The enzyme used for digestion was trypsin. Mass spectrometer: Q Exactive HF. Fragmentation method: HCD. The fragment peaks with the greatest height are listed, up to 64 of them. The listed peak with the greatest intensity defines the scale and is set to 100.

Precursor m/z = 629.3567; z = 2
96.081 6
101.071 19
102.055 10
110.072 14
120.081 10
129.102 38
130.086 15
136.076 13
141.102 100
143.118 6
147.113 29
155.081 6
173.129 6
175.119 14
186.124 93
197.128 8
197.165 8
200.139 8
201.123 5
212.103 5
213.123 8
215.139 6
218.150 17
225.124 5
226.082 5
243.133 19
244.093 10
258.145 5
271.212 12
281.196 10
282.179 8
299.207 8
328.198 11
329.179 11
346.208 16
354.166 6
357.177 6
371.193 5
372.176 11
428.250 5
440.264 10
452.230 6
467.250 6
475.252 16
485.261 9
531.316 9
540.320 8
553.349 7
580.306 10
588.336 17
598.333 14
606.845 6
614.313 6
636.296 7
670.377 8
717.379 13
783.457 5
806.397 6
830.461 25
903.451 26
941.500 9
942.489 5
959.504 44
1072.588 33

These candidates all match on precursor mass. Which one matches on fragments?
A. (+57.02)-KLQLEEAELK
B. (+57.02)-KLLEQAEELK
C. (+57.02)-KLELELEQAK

Option C: (+57.02)-KLELELEQAK. How many b and y ions match? 5 for A, 6 for B and 14 for C.

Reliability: high, 85%
Lower-ranked matches: K(+57.02)LELELEQAK (very low, 5%)
Ions assigned under the best match: y1 147.11, y2 218.15, y3 346.21, y4 475.25, y5 588.34, y6 717.38, y7 830.46, y8 959.50, y9 1072.59, b1 186.12, b2 299.21, b3 428.25, b5 670.38, b6 783.46, y1-H2O 129.10, y1-NH3 130.09, y2-H2O 200.14, y2-NH3 201.12, y3-H2O 328.20, y3-NH3 329.18, y8-H2O 941.50, b2-H2O 281.20, b2-NH3 282.18, a2 271.21, LE-CO internal 215.14, LE-H2O internal 225.12, LE internal 243.13, ELE-H2O internal 354.17, LEQ internal 371.19, ELE internal 372.18, LELE internal 485.26, immonium Q 101.07, immonium E 102.06